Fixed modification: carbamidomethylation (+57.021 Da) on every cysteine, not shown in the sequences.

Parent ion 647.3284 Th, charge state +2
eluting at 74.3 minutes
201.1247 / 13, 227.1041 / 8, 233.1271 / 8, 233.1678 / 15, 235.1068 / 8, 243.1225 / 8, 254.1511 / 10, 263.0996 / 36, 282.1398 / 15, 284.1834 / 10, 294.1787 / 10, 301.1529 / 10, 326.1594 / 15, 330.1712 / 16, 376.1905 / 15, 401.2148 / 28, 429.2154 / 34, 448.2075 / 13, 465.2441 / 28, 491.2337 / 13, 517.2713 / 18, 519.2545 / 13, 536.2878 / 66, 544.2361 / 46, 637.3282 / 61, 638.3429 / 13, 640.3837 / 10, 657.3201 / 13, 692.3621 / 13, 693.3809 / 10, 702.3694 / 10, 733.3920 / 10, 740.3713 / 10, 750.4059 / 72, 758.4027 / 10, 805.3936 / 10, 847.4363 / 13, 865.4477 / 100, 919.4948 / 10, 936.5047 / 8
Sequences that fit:
- (-17.03)-QGLFDLTAGNFK, near certain, 99%
Monoisotopic mass: 1292.6401 Da; Precursor error: +1.7 ppm; Intensity explained: 69%; Bonds covered: 7 of 11; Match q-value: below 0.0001; Source protein: Thioredoxin domain-containing protein 5 (TXNDC5, A0A8C7V7R5); Protein's organism: Oncorhynchus mykiss; Order not fixed by the main ion series: Q1-L3, G9-N10, F11-K12
Interpreted peaks:
294.1787 y2
465.2441 y4
536.2878 y5
637.3282 y6
750.4059 y7
865.4477 y8
282.1398 b3
429.2154 b4
544.2361 b5
657.3201 b6
519.2545 y5-NH3
733.3920 y7-NH3
847.4363 y8-H2O
740.3713 b7-H2O
254.1511 a3
401.2148 a4
235.1068 int. FD-CO
263.0996 int. FD

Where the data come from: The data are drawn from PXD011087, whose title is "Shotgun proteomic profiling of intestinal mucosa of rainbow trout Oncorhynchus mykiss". In terms of species, the sample is from Oncorhynchus mykiss. The sample: material: posterior intestinal mucosa; treatment: Yersinia ruckeri biotype 1 (CSF007-82) bath exposure; time: 3 days post exposure; extract: FASP tryptic digest. Enzyme used for proteolysis: trypsin. Measured on TripleTOF 5600.